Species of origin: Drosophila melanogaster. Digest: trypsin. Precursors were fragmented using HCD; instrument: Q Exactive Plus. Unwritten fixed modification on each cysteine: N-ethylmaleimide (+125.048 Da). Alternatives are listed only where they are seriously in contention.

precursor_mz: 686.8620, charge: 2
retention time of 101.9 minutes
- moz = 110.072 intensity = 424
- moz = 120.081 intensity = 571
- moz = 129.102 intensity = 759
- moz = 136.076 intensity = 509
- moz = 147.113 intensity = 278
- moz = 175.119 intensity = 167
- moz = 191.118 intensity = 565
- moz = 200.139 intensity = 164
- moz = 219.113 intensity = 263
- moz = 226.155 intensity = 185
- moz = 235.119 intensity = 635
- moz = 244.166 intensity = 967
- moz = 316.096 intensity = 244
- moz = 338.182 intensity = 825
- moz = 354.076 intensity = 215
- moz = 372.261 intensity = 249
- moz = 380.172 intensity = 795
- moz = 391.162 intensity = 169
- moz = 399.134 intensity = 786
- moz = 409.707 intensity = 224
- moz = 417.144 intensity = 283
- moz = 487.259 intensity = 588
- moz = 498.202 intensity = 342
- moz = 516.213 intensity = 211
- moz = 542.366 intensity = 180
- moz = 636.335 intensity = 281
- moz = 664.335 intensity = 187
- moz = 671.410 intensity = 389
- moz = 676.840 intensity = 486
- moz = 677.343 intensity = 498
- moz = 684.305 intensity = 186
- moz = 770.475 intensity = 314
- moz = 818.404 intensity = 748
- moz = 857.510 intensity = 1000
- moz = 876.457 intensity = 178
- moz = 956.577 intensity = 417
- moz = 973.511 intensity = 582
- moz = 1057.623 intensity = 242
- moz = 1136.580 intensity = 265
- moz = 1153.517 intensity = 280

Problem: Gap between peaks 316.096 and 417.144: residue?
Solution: Taking the difference yields 101.048, in agreement with threonine (T), residue mass 101.048.

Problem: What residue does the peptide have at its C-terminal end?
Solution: K, lysine.

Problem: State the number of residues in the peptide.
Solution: Residues: 12.

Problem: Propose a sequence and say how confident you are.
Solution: CSTVSVEVAKPK [0.99]

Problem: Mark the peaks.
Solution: 129.102: y1-H2O, 147.113: y1, 226.155: y2-H2O, 244.166: y2, 316.096: b2, 372.261: y3, 399.134: b3-H2O, 417.144: b3, 498.202: b4-H2O, 516.213: b4, 542.366: y5, 671.410: y6, 684.305: b6-H2O, 770.475: y7, 857.510: y8, 956.577: y9, 1057.623: y10

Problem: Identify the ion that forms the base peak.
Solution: That peak, m/z 857.510, is y8: the last 8 residues (SVEVAKPK), charge 1+.

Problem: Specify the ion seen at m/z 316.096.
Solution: You are looking at b2 at m/z 316.096, which corresponds to the first 2 residues (CS), charge 1+.

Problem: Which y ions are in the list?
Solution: y1, y2, y3, y5, y6, y7, y8, y9 and y10.

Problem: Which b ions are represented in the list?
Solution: b2, b3 and b4.